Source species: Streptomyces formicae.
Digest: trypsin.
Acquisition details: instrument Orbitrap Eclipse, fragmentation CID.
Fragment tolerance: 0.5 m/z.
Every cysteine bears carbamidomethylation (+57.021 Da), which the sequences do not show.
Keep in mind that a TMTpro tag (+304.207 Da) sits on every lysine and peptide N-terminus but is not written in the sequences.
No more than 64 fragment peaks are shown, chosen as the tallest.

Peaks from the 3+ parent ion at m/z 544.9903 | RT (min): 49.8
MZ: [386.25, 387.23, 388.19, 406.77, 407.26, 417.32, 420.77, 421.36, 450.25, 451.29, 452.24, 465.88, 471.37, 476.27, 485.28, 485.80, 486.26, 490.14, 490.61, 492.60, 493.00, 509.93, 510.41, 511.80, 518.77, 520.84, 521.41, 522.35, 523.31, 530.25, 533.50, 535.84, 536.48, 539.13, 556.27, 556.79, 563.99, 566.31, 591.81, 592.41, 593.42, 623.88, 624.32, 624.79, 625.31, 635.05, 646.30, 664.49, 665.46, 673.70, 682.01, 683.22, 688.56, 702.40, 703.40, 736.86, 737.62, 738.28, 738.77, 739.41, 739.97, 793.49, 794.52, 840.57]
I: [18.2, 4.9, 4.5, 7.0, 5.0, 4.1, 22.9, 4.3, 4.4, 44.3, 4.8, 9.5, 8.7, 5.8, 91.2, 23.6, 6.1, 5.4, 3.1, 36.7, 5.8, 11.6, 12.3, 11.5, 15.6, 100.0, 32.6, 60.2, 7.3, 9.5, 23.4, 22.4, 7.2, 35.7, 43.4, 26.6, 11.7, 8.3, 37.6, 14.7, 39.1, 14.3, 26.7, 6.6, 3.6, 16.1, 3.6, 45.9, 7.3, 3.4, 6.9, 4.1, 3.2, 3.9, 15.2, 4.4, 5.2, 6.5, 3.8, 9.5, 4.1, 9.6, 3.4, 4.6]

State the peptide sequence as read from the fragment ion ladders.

With m/z 544.9903 and charge 3+, the precursor has a neutral mass of 1631.949 Da.

Starting from water plus a proton (19.018), the y series reads from the C-terminus:
y1 451.29: +432.27 = K(+304.21)
y2 522.35: +71.06 = A
y3 593.42: +71.07 = A
y4 664.49: +71.07 = A
y5 793.49: +129.00 = E
Gap between the last y ion and the whole peptide (MH+): 839.47 = an unassigned stretch

b series, read from the N-terminus, beginning at a proton (1.007):
b 703.40: +702.39 = an unassigned stretch
b 840.57: +137.17 = H

Together the steps give <702.39>HEAAAK, with each open stretch written as its mass.

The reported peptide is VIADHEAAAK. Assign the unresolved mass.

702.39 = [+304.2071]-VIAD (calculated 702.424)
Peptide mass: 1631.949 Da (calculated).

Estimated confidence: 99%
Fragment matches:
451.29,y1
522.35,y2
593.42,y3
664.49,y4
793.49,y5
465.88,y6 2+
703.40,b4
840.57,b5
420.77,b5 2+
485.28,b6 2+
520.84,b7 2+
556.27,b8 2+
591.81,b9 2+
511.80,b7-H2O 2+
539.13,precursor-H2O 3+
452.24,y1 isotope
665.46,y4 isotope
794.52,y5 isotope